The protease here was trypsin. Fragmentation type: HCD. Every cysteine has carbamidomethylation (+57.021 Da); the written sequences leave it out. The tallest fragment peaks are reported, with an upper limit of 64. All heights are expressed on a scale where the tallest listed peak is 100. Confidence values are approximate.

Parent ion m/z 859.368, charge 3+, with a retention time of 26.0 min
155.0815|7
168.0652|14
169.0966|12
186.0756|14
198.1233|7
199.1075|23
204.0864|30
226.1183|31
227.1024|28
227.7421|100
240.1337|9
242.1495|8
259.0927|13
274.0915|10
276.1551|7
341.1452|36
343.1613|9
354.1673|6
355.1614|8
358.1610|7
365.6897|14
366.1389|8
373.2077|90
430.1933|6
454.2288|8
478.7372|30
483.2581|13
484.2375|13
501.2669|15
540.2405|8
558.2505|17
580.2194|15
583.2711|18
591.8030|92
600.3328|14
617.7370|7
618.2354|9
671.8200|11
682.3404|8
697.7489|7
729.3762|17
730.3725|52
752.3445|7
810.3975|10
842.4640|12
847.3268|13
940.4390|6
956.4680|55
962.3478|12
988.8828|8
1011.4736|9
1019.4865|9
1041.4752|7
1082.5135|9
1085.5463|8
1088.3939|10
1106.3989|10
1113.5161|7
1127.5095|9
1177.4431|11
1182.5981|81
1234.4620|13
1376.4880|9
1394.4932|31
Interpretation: PSGTSQCEDGSAGCPQDLEVQPEK
Assignment confidence: 99%
Matched intensity: 58%
Bonds covered: 16 of 23
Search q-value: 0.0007
Neutral mass: 2575.082 Da
Stretches of unproven order: P1-T4, C7-E8, G10-S11, Q16-D17, E23-K24
Fragment assignments:
155.0815|7 <?>
168.0652|14 <?>
169.0966|12 <?>
186.0756|14 <?>
198.1233|7 <internal PQ-CO>
199.1075|23 <internal PE-CO>
204.0864|30 <?>
226.1183|31 <internal PQ>
227.1024|28 <internal PE>
227.7421|100 <?>
240.1337|9 <?>
242.1495|8 <?>
259.0927|13 <?>
274.0915|10 <?>
276.1551|7 <y2>
341.1452|36 <internal PQD>
343.1613|9 <b4>
354.1673|6 <?>
355.1614|8 <internal QPE>
358.1610|7 <internal DLE>
365.6897|14 <?>
366.1389|8 <?>
373.2077|90 <y3>
430.1933|6 <b5>
454.2288|8 <internal PQDL>
478.7372|30 <?>
483.2581|13 <y4-H2O>
484.2375|13 <y4-NH3>
501.2669|15 <y4>
540.2405|8 <b6-H2O>
558.2505|17 <b6>
580.2194|15 <?>
583.2711|18 <internal PQDLE>
591.8030|92 <y10^2>
600.3328|14 <y5>
617.7370|7 <?>
618.2354|9 <?>
671.8200|11 <y11^2>
682.3404|8 <internal PQDLEV>
697.7489|7 <?>
729.3762|17 <y6>
730.3725|52 <?>
752.3445|7 <?>
810.3975|10 <?>
842.4640|12 <y7>
847.3268|13 <b8>
940.4390|6 <?>
956.4680|55 <?>
962.3478|12 <b9>
988.8828|8 <?>
1011.4736|9 <?>
1019.4865|9 <?>
1041.4752|7 <?>
1082.5135|9 <?>
1085.5463|8 <y9>
1088.3939|10 <b11-H2O>
1106.3989|10 <b11>
1113.5161|7 <?>
1127.5095|9 <?>
1177.4431|11 <b12>
1182.5981|81 <y10>
1234.4620|13 <b13>
1376.4880|9 <b14-H2O>
1394.4932|31 <b14>